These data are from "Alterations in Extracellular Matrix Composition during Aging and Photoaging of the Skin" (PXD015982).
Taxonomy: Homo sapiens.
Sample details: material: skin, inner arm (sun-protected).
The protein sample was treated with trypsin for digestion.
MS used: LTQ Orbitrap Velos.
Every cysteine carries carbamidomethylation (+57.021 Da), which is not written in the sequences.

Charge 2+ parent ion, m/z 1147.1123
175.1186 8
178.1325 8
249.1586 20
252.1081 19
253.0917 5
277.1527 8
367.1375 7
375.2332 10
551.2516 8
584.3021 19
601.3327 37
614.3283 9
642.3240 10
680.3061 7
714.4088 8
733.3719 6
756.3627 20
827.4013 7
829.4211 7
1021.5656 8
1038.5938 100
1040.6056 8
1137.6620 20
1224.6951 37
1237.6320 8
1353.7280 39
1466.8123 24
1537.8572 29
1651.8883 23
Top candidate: LYLDHNALESVPLNLPESLR
Confidence in the match: very strong
Runners-up: nothing close
Molecular formula: C103H165N27O32
Theoretical neutral mass: 2292.2114 Da
Precursor mass error: -0.6 ppm
Matched intensity: 92%
Cleavages seen: 12 of 19
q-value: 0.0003
Protein match: Mimecan (OGN, P20774)
Species: Homo sapiens
Neutral mass: 2292.210 Da
Termini: one end was not made by the enzyme
Order taken from the database: L1-Y2, L3-H5, P12-N14, P16-E17, S18-L19
Annotation: 1038.59 -> y9 | 1353.73 -> y12 | 601.33 -> y5 | 1224.70 -> y11 | 1537.86 -> y14 | 1466.81 -> y13 | 1651.89 -> y15 | 756.36 -> b6 | 1137.66 -> y10 | 249.16 -> a2 | 584.30 -> y5-NH3 | 252.11 -> int HN | 642.32 -> b5 | 375.23 -> y3 | 614.33 -> a5 | 277.15 -> b2 | 1237.63 -> b11-H2O | 1021.57 -> y9-NH3 | 714.41 -> y6 | 175.12 -> y1 | 367.14 -> int DHN | 827.40 -> b7 | 253.09 -> int DH